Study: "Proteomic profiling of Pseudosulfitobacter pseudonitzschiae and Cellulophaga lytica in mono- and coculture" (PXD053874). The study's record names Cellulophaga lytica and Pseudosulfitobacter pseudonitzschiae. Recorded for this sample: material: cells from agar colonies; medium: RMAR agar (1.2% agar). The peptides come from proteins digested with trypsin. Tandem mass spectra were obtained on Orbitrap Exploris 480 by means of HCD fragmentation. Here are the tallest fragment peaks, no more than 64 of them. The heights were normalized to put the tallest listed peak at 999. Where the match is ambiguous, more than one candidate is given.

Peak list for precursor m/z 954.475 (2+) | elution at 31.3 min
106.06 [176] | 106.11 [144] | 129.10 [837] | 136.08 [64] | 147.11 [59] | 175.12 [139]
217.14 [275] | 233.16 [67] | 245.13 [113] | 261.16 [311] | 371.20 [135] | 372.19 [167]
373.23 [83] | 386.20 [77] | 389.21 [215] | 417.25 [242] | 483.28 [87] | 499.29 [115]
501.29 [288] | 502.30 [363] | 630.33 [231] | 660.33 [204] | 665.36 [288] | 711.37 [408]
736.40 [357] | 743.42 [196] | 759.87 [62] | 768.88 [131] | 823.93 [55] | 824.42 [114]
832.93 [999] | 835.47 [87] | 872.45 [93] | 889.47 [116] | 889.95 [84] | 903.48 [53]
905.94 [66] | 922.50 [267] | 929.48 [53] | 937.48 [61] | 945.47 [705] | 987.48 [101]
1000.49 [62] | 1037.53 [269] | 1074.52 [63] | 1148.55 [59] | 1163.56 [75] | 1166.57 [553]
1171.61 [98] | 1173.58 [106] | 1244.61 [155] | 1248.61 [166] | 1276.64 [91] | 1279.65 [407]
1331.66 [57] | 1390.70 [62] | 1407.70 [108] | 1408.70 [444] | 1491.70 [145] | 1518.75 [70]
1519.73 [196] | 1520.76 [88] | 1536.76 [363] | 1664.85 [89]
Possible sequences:
1. EIEDTYIRLDQDLER (0.90)
PTMs: none | Formula: C81H130N22O31 | Backbone bonds with an ion: 6 of 14 | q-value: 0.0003 | Protein's organism: Cellulophaga lytica
Marked peaks: 175.12 y1, 417.25 y3, 660.33 y5, 711.37 y11^2, 1536.76 y12, 768.88 y12^2, 889.95 y14^2, 1248.61 b10, 1491.70 b12, 1518.75 y12-H2O, 1519.73 y12-NH3, 759.87 y12-H2O^2, 945.47 precursor-H2O^2, 136.08 imm. Y